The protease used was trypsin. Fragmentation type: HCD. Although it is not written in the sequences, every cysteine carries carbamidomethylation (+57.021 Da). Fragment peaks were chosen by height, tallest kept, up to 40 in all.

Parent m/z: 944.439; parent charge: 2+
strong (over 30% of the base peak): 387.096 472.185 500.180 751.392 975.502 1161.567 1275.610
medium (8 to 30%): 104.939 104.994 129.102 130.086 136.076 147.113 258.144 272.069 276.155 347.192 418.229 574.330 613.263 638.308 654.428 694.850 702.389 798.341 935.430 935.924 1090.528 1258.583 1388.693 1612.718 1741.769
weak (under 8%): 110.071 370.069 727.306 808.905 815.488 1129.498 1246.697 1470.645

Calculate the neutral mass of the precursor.
1886.863 Da, obtained as 2 × (m/z − 1.00728).

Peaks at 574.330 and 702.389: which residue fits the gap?
The difference is 128.059, which corresponds to glutamine (Q), residue mass 128.059.

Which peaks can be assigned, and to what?
y1 +K 147.113
y2 +E 276.155
y3 +A 347.192
y4 +A 418.229
y5 +R 574.330
y6 +Q 702.389
y8 +CL 975.502
y9 +D 1090.528
y10 +A 1161.567
y11 +N 1275.610
y11++ 638.308
y12 +L 1388.693
y12++ 694.850
y13++ +L 751.392
y14++ +D 808.905
b2 +CQ(-17.03) 272.069
b3 +D 387.096
b4 +L 500.180
b5 +L 613.263
b6 +N 727.306
b7 +A 798.341
b12 1470.645
b14 +AA 1612.718
b15 +E 1741.769
y1-H2O 129.102
y1-NH3 130.086
y2-H2O 258.144
y11-NH3 1258.583
b3-NH3 370.069
a4 472.185
prec-H2O++ 935.430
prec-NH3++ 935.924

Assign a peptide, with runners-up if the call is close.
{"CQ(-17.03)DLLNADCLQRAAEK": 0.90}

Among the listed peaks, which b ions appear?
b2, b3, b4, b5, b6, b7, b12, b14 and b15.

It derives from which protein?
Protein unc-13 homolog A (UNC13A, Q9UPW8), residues 595 to 610; the same sequence is also encoded elsewhere (other genes: 2).

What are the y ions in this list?
y1, y2, y3, y4, y5, y6, y8, y9, y10, y11, y12, y13 and y14.

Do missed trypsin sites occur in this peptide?
1, located after R12.